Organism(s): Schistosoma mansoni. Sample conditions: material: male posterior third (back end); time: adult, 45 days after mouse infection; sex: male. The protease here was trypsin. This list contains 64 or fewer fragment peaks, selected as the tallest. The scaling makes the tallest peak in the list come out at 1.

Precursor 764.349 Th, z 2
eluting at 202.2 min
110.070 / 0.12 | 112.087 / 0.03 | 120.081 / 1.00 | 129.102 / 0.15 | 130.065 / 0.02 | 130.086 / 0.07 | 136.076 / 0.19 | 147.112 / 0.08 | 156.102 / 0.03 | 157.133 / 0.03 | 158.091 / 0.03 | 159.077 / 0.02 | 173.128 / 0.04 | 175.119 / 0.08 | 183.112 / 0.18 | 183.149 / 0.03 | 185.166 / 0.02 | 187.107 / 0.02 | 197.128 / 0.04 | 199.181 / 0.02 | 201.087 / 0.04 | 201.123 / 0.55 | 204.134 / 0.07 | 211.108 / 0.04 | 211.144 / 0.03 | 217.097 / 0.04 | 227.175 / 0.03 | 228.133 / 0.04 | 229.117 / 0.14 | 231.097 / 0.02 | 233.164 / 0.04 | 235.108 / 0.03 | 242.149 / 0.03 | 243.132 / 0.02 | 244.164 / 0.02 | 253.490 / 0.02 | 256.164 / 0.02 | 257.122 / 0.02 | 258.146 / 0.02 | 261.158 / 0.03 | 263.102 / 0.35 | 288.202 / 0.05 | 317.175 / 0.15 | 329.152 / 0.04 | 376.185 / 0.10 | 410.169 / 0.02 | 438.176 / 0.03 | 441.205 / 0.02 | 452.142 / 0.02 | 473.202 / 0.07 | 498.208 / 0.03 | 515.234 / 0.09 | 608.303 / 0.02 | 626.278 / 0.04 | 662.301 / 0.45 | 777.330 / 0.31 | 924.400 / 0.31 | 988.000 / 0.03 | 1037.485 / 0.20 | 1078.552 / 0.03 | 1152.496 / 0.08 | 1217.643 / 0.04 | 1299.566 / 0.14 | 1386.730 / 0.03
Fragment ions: Imm-F (120.081); a2+ (201.123); y5+ (662.301); internal FD (263.102); y6+ (777.330); y7+ (924.400); y8+ (1037.485); y10+ (1299.566); b2+ (229.117); b3+ (376.185); y4+ (515.234); y1+ (175.119); y9+ (1152.496); b4-H2O+ (473.202); b2-H2O+ (211.108); internal LF-CO (233.164); y3+ (329.152); internal FD-CO (235.108); y4-NH3+ (498.208); Imm-R-NH3 (112.087); internal LF (261.158); y1-NH3+ (158.091); internal FDF (410.169)
Possible identities:
  EVFDLFDFWD(-h2o)GR | 0.85
Modified residues: dehydration on D10
Elemental formula: C74H94N16O20
Theoretical neutral mass: 1526.6830 Da
Explained intensity: 68%
Neutral mass: 1526.683 Da